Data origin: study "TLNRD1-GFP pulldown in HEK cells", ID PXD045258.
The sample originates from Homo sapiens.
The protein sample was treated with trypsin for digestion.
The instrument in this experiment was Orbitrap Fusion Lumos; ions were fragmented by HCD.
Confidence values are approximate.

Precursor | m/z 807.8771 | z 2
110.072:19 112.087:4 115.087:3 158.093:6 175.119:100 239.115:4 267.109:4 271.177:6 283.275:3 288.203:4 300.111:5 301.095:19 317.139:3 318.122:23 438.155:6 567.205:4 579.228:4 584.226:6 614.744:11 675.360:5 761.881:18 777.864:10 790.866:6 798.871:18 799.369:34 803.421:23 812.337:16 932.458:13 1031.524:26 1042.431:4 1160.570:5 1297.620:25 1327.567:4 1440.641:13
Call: C(+57.02)R(+0.98)HEVEQGC(+57.02)AVLR, probability 90%
Modifications: carbamidomethylation on C1, citrullination on R2 and carbamidomethylation on C9
Formula: C64H107N23O22S2
Calculated monoisotopic mass: 1613.7402 Da
Error: -0.4 ppm
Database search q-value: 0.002
Source protein: Talin rod domain-containing protein 1 (TLNRD1, Q9H1K6)
Residues: 156-168
Organism: Homo sapiens
Measured neutral mass: 1613.740 Da
Stretches of unproven order: C1-R2, G8-C9
Labelled peaks: immonium H = 110.07 | immonium R-NH3 = 112.09 | y1-NH3 = 158.09 | y1 = 175.12 | internal-HE-CO = 239.12 | internal-HE = 267.11 | y2-NH3 = 271.18 | y2 = 288.20 | b2-H2O = 300.11 | b2-NH3 = 301.10 | b2 = 318.12 | b3-NH3 = 438.16 | b4-NH3 = 567.21 | b9^2 = 579.23 | b4 = 584.23 | b10^2 = 614.74 | y6 = 675.36 | prec-H2O^2 = 798.87 | prec-NH3^2 = 799.37 | y7 = 803.42 | b6 = 812.34 | y8 = 932.46 | y9 = 1031.52 | y10 = 1160.57 | y11 = 1297.62 | b11 = 1327.57 | b12 = 1440.64